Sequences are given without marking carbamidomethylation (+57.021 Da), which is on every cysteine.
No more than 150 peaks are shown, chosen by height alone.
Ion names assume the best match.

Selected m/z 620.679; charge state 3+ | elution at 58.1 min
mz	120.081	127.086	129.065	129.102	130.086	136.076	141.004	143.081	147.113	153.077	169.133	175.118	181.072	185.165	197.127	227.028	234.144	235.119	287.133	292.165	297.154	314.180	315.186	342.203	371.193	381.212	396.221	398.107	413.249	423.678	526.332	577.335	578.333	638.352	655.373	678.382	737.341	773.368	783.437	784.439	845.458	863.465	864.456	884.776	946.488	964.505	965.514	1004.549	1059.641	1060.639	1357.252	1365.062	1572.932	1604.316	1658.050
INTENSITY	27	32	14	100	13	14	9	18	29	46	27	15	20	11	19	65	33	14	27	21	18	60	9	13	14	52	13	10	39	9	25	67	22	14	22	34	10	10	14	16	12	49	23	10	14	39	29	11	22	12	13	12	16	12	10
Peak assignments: 147.113 y1 +K | 234.144 y2 +S | 381.212 y3 +F | 577.335 y5 +PV | 678.382 y6 +T | 863.465 y8 +GQ | 964.505 y9 +T | 314.180 b3 +(+43.01)-AAK | 413.249 b4 +V | 526.332 b5 +L | 655.373 b6 +E | 783.437 b7 +Q | 129.102 y1-H2O | 130.086 y1-NH3 | 845.458 y8-H2O | 946.488 y9-H2O | 297.154 b3-NH3 | 396.221 b4-NH3 | 638.352 b6-NH3 | 169.133 PV-CO internal | 197.127 PV internal | 287.133 TGQ internal | 342.203 VLE internal | 371.193 LEQ internal | 120.081 Imm-F | 315.186 b3 isotope | 578.333 y5 isotope | 965.514 y9 isotope
Putative peptide: (+43.01)-AAKVLEQLTGQTPVFSK
Conf.: 55%
Other candidates: AAK(+43.01)VLEQLTGQTPVFSK, 35%
Source protein: Large ribosomal subunit protein uL5 (RPL11, P62913); Protein positions: 36-52; Neutral mass: 1859.015 Da

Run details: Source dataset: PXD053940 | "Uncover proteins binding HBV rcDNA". Sample: Homo sapiens. Sample details: strain: HepG2-NTCP-K7; material: cell extract; time: 5 min; extract: streptavidin bead pull-down, urea elution. Digestion of the proteins employed trypsin. The peptide ions were fragmented by HCD; the mass spectrometer was Orbitrap Exploris 480.